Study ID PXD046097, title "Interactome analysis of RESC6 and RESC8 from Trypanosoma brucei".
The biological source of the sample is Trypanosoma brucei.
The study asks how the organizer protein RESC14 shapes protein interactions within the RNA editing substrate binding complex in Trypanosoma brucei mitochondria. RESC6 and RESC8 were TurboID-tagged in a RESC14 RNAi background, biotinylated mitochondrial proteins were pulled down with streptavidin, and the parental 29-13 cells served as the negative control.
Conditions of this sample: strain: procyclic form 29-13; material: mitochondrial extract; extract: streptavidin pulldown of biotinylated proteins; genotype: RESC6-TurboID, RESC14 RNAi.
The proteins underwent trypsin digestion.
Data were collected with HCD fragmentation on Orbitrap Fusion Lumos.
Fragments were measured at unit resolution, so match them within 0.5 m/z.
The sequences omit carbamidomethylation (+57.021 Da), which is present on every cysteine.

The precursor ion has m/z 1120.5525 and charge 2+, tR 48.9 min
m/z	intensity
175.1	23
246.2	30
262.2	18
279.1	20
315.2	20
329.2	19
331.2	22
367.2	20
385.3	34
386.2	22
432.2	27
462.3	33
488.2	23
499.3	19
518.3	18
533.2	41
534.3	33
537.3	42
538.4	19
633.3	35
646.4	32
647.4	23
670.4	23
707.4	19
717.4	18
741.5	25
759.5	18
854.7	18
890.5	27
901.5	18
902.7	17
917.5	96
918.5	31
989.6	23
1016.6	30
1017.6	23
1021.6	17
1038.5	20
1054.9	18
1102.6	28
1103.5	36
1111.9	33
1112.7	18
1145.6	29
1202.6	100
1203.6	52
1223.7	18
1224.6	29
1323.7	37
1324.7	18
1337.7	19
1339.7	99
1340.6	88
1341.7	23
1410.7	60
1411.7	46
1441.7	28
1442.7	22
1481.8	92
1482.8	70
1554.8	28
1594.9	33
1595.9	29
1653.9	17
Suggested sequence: FDAQALIAAHGEVPTSAEGEAR (confidence 99%)
Mods: none; Chemical formula: C96H150N28O34; Calculated mass: 2239.0869 Da; Mass error: +1.6 ppm; Intensity explained: 64%; Residues whose order the peaks leave open: F1-Q4, P14-E18, G19-E20
Ion assignments: y1 = 175.1; y2 = 246.2; y4 = 432.2; b4 = 462.3; b5 = 533.2; b6 = 646.4; y13++ = 670.4; b7-H2O or y15++ = 741.5; b7 = 759.5; y17++ = 854.7; b9 = 901.5; y9 = 917.5; y9 13C = 918.5; y10 = 1016.6; y10 13C = 1017.6; b10-NH3 = 1021.6; b10 = 1038.5; precursor-H2O++ = 1111.9; y11 = 1145.6; y12 = 1202.6; y12 13C = 1203.6; b12 = 1224.6; b13 = 1323.7; b13 13C = 1324.7; y13 = 1339.7; y13 13C = 1340.6; y14 = 1410.7; y14 13C = 1411.7; y15 = 1481.8; y15 13C = 1482.8; y16 = 1594.9; y16 13C = 1595.9